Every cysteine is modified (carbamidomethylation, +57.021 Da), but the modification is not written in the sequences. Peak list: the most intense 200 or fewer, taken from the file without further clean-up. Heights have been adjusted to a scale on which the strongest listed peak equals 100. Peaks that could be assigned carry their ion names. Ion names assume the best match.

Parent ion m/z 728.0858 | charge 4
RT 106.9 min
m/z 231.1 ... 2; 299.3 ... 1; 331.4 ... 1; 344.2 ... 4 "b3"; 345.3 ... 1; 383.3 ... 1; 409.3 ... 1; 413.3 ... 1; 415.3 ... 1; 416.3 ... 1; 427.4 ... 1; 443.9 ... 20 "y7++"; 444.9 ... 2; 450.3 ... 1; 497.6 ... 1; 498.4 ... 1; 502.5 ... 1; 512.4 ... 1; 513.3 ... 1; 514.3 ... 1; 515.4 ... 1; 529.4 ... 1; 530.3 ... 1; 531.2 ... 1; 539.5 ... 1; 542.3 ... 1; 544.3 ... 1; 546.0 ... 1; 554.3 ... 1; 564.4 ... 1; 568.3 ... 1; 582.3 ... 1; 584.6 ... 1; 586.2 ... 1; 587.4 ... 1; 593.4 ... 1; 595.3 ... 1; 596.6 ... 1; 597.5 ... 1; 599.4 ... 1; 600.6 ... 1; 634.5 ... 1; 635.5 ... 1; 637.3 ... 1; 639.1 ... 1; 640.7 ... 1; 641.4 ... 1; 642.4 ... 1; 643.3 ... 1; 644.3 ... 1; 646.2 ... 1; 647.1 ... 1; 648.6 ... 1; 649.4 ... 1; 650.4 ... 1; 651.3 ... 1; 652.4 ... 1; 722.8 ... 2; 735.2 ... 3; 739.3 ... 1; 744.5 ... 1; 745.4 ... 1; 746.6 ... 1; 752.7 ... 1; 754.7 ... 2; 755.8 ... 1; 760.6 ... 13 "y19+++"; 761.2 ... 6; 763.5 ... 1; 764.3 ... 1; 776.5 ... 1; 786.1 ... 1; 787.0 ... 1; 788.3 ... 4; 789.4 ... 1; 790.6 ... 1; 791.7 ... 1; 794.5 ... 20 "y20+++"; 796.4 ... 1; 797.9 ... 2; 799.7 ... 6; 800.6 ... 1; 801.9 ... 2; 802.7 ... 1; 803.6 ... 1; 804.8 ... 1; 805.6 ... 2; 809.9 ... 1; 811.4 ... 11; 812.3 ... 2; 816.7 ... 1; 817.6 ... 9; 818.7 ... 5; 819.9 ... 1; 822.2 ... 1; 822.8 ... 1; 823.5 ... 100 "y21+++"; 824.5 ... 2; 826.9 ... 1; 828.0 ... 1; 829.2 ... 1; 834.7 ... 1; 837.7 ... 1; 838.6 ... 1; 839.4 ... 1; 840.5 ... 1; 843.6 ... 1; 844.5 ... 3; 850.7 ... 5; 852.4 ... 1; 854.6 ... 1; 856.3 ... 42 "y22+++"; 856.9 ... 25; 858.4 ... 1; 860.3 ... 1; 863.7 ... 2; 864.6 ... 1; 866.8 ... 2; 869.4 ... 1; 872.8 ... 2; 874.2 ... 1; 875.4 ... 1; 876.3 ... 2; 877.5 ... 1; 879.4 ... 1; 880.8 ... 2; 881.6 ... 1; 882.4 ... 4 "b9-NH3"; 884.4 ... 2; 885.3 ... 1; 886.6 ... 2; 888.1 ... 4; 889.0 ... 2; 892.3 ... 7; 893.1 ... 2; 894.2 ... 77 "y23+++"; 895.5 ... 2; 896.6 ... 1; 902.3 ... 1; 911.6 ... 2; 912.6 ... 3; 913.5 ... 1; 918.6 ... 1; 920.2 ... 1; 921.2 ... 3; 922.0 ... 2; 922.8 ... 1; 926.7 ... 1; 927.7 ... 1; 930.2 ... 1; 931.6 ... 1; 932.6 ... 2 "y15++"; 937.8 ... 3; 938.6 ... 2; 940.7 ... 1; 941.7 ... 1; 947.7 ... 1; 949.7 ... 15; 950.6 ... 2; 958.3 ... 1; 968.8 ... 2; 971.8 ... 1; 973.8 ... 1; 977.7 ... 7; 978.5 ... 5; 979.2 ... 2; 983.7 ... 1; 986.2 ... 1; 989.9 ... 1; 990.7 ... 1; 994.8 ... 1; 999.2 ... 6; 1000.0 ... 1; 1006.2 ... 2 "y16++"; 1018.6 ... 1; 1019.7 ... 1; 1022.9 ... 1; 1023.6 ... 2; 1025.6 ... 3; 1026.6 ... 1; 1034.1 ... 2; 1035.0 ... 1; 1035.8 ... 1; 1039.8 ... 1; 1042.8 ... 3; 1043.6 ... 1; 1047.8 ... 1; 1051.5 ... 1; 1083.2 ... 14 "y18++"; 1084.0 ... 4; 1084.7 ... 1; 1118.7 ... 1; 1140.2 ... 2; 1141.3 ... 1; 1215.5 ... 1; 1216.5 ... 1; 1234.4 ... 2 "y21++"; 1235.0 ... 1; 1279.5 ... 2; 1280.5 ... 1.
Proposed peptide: VMLVSTNPGFNDM[Oxidation]HDSFDPISEERR (0.99)
Mods: oxidation on M13 | Molecular formula: C123H189N35O43S2 | Share of listed intensity explained: 48% | Organism: Bdellovibrio bacteriovorus

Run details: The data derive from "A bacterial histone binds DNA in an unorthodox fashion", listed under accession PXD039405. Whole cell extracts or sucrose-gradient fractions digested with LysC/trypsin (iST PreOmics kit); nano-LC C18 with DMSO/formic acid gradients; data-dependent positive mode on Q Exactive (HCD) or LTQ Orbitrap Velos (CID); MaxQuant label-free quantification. Sample conditions: organism: Bdellovibrio bacteriovorus; material: cells; extract: sucrose gradient top fraction (soluble cytosolic proteins); method: LTQ Orbitrap Velos, CID, 120 min stepped gradient. Proteins were subjected to digestion with trypsin. These are CID spectra. Fragments were measured at unit resolution, so match them within 0.5 m/z.